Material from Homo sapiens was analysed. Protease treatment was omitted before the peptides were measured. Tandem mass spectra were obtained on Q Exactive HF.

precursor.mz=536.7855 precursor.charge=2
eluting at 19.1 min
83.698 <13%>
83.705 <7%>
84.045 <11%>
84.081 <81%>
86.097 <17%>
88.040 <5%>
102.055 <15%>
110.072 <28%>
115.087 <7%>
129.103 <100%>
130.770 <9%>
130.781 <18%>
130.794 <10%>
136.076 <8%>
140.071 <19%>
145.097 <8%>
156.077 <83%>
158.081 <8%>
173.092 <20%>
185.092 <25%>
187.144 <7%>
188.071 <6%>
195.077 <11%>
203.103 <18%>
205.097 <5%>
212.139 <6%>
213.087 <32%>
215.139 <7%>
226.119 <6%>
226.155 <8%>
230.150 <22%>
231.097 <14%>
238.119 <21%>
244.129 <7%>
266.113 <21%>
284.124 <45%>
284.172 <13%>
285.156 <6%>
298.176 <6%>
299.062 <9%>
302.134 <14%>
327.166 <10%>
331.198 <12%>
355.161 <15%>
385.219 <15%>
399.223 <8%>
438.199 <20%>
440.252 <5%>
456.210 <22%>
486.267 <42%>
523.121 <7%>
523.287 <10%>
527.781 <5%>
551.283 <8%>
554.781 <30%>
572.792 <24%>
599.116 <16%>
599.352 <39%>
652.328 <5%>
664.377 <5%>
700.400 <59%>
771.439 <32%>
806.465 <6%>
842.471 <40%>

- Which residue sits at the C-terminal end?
  Histidine, symbol H.

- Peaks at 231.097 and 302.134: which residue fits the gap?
  The residue matching the gap of 71.037 is alanine (A), residue mass 71.037.

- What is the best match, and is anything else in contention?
  ETAATLTTKH (99%)

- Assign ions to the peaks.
  84.05 -> Imm-E-H2O, 84.08 -> Imm-K-NH3, 86.10 -> Imm-L/I, 102.06 -> a1, 110.07 -> Imm-H, 145.10 -> internal-TA-CO, 156.08 -> y1, 173.09 -> internal-TA, 187.14 -> internal-TL-CO, 203.10 -> a2, 212.14 -> internal-TK-H2O, 213.09 -> b2-H2O, 215.14 -> internal-TL, 226.12 -> internal-TAA-H2O, 230.15 -> internal-TK, 231.10 -> b2, 244.13 -> internal-TAA, 284.12 -> b3-H2O, 284.17 -> y2, 302.13 -> b3, 331.20 -> internal-TTK, 355.16 -> b4-H2O, 385.22 -> y3, 456.21 -> b5-H2O, 486.27 -> y4, 527.78 -> precursor-H2O^2, 599.35 -> y5, 700.40 -> y6, 771.44 -> y7, 842.47 -> y8

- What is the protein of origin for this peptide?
  Ribonucleoside-diphosphate reductase large subunit (RRM1, P23921), residues 62 to 71.

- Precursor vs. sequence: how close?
  Calc. m/z 536.7853, error +0.4 ppm.

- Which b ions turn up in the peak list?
  b2 and b3.

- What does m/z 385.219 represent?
  m/z 385.219 = y3; the last 3 residues (TKH), charge 1+.